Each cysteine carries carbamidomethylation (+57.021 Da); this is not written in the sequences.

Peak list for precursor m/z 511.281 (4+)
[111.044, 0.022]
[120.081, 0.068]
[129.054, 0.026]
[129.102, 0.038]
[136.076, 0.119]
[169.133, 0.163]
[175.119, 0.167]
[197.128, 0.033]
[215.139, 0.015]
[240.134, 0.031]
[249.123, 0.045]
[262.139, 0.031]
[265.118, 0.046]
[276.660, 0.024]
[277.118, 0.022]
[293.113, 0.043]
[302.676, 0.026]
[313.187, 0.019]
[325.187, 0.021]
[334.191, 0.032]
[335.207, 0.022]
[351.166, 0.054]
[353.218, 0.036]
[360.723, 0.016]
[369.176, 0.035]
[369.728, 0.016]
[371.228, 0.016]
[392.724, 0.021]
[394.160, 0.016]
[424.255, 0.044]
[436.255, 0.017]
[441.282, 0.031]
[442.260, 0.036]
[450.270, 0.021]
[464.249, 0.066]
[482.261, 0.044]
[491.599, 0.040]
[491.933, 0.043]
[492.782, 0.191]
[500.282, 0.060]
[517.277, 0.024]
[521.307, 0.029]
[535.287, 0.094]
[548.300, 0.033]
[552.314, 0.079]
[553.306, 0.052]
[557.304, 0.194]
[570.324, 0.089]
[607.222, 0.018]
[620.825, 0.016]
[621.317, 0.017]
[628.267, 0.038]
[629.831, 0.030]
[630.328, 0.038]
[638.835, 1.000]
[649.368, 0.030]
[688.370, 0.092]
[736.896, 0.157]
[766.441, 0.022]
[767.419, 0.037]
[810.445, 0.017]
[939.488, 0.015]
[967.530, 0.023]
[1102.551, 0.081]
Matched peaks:
175.119 → y1
500.282 → y4
392.724 → y6++
492.782 → y8++
557.304 → y9++
638.835 → y10++
688.370 → y11++
736.896 → y12++
491.599 → y12+++
371.228 → b3
570.324 → b5
334.191 → b6++
766.441 → b7
629.831 → b11++
767.419 → y6-NH3
967.530 → y8-NH3
548.300 → y9-H2O++
240.134 → b2-H2O
353.218 → b3-H2O
424.255 → b4-H2O
552.314 → b5-H2O
276.660 → b5-H2O++
649.368 → b6-H2O
325.187 → b6-H2O++
169.133 → internal PV-CO
197.128 → internal PV
265.118 → internal YE-CO
293.113 → internal YE
313.187 → internal LAQ
394.160 → internal YET
441.282 → internal KLAQ
136.076 → imm. Y
491.933 → y12+++ isotope
630.328 → b11++ isotope
Putative peptide: EKLAQPVYETVQRPLDR
How sure: firm
Modified residues: none; Chemical formula: C90H148N26O28; Theoretical neutral mass: 2041.0956 Da; Backbone bonds with an ion: 9 of 16; Species: Homo sapiens; Observed mass: 2041.095 Da

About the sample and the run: The sample was obtained from Homo sapiens. The protease here was trypsin. How were the ions fragmented? By HCD.